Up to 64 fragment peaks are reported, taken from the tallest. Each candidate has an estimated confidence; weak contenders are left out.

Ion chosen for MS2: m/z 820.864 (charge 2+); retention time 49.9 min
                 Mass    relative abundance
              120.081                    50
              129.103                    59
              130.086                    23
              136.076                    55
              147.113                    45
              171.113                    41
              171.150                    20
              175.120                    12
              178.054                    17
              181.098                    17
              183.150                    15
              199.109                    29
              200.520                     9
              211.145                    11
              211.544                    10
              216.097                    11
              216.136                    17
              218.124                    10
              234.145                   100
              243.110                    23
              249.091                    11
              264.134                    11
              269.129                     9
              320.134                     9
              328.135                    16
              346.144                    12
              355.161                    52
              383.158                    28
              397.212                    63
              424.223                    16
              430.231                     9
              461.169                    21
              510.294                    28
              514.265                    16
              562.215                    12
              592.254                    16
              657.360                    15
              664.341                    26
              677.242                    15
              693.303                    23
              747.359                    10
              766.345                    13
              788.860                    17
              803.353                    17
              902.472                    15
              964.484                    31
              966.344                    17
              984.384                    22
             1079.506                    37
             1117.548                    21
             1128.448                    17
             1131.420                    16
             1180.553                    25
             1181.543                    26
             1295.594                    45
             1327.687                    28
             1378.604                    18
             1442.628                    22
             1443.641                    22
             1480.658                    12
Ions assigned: Imm-F at 120.081, y1-H2O at 129.103, y1-NH3 at 130.086, Imm-Y at 136.076, y1 at 147.113, a2 at 171.113, b2-H2O at 181.098, b2 at 199.109, y2-H2O at 216.136, y2 at 234.145, internal-TM[Oxidation] at 249.091, b3-H2O at 328.135, b3 at 346.144, y3 at 397.212, internal-YFL at 424.223, b4 at 461.169, y4 at 510.294, b5 at 562.215, y5 at 657.360, b6 at 677.242, precursor-CH4SO^2+ at 788.860, y8 at 964.484, b9-H2O at 966.344, y9 at 1079.506, b10 at 1131.420, y10 at 1180.553, y11 at 1295.594, y12 at 1442.628, y12 iso1 at 1443.641
Best match: PTM[Oxidation]DTDGSYFLYSK 99%
Formula: C73H105N15O26S
Matched intensity: 62%
Bond coverage: 10 of 13
Peptide ends: one end was not made by the enzyme
Stretches of unproven order: P1-T2, G7-Y9

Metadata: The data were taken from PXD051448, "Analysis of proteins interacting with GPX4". Sample origin: Homo sapiens. Cells lysed in NP40 buffer with protease/phosphatase inhibitors; 250 µg lysate incubated with anti-Flag magnetic beads, washed, bound proteins resolved by SDS-PAGE; LC-MS/MS on LTQ Orbitrap. Recorded for this sample: strain: HEK293T; material: cell lysate; genotype: empty vector; extract: anti-Flag immunoprecipitation. The peptides come from proteins digested with trypsin. Fragment spectra were generated by HCD and measured on LTQ Orbitrap.